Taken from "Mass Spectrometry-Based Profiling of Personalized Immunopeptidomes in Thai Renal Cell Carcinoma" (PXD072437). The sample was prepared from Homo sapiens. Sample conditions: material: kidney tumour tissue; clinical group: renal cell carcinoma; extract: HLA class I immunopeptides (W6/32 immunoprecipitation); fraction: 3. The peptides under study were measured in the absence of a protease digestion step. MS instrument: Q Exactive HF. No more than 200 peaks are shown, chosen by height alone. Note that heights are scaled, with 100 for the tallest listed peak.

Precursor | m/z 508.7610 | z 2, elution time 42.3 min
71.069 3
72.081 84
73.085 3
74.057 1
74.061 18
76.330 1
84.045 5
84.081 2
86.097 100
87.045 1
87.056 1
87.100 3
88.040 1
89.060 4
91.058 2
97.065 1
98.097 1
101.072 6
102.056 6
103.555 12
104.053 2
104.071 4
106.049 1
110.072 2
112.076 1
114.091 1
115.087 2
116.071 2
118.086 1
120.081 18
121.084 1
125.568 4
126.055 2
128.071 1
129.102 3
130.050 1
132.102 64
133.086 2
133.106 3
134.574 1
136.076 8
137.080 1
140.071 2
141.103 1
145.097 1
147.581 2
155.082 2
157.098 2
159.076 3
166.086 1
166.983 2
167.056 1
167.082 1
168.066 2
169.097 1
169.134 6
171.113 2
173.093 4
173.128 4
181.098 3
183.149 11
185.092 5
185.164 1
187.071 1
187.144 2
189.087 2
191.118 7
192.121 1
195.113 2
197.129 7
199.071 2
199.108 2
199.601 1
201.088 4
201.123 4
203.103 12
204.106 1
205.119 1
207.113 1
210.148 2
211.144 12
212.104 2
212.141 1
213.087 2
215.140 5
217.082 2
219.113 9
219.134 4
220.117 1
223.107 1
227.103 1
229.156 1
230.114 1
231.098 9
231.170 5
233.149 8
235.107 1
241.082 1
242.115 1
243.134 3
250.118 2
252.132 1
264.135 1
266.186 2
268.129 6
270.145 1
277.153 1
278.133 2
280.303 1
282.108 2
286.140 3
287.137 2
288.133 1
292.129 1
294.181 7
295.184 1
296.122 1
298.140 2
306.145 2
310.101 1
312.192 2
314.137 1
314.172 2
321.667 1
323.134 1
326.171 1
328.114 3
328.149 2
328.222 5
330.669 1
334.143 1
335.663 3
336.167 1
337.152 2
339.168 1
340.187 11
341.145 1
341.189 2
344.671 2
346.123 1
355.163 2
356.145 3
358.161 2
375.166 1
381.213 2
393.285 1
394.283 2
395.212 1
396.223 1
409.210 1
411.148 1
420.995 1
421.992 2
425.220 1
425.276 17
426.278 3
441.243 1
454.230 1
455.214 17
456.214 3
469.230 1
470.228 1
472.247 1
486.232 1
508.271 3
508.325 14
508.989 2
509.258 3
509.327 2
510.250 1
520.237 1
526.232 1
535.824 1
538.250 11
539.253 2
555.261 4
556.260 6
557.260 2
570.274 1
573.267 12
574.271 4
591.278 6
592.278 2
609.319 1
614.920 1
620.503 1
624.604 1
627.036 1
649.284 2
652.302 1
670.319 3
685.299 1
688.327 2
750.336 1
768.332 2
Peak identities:
132.102  y1 +L
231.170  y2 +V
231.098  b2 +TE
328.149  b3 +P
570.274  b5 +LE
685.299  b6 +D
114.091  y1-H2O
213.087  b2-H2O
74.061  a1
203.103  a2
173.128  internal TV-CO
183.149  internal PL-CO
189.087  internal DT-CO
199.071  internal DT-H2O
199.108  internal EP-CO
201.123  internal TV
211.144  internal PL
215.140  internal LE-CO
217.082  internal DT
227.103  internal EP
243.134  internal LE
328.114  internal EDT-H2O
340.187  internal EPL
346.123  internal EDT
358.161  internal LED
455.214  internal PLED
469.230  internal EPLE
556.260  internal PLEDT
72.081  imm V
84.045  imm E-H2O
86.097  imm L/I
88.040  imm D
102.056  imm E
73.085  imm V 13C
87.100  imm L/I 13C
133.106  y1 13C
204.106  a2 13C
341.189  internal EPL 13C
456.214  internal PLED 13C
557.260  internal PLEDT 13C
Likeliest peptide: TEPLEDTVL, 95%
Elemental formula: C44H73N9O18; Calculated monoisotopic mass: 1015.5074 Da; Matched intensity: 52%; Backbone bonds with an ion: 6 of 8; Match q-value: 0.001; From protein: DNA-directed RNA polymerase I subunit RPA34 (POLR1G, O15446); Location: 276-284; Taxon: Homo sapiens